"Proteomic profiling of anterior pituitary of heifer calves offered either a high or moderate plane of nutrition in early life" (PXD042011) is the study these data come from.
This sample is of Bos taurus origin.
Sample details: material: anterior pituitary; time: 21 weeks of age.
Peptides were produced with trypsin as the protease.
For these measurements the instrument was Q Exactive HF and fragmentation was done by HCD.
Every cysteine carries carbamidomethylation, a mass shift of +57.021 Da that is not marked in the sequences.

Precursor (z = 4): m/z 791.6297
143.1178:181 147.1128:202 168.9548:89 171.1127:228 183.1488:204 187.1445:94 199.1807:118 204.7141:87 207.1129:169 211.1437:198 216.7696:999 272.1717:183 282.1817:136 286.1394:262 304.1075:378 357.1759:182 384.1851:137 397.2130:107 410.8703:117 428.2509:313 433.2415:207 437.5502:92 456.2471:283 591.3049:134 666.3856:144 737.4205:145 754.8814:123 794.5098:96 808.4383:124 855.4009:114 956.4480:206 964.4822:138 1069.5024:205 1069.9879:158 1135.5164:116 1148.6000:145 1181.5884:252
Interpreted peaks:
143.1178,a2
147.1128,y1
171.1127,b2
282.1817,internal PLA
286.1394,b3
357.1759,internal DLQ
428.2509,a5
433.2415,y4
456.2471,b5
666.3856,b7
737.4205,b8
754.8814,y13^2
1069.5024,y18^2
Leading candidate: VADGLPLAASMQEDEQSGRDLQQYQSQAK - 0.90
Formula: C131H211N39O50S
Calculated mass: 3162.4888 Da
Precursor error: +0.3 ppm
Cleavages seen: 9 of 28
Protein match: Vesicle-trafficking protein SEC22b (SEC22B, F1MLE8)
Position in protein: 10-38
Species: Bos taurus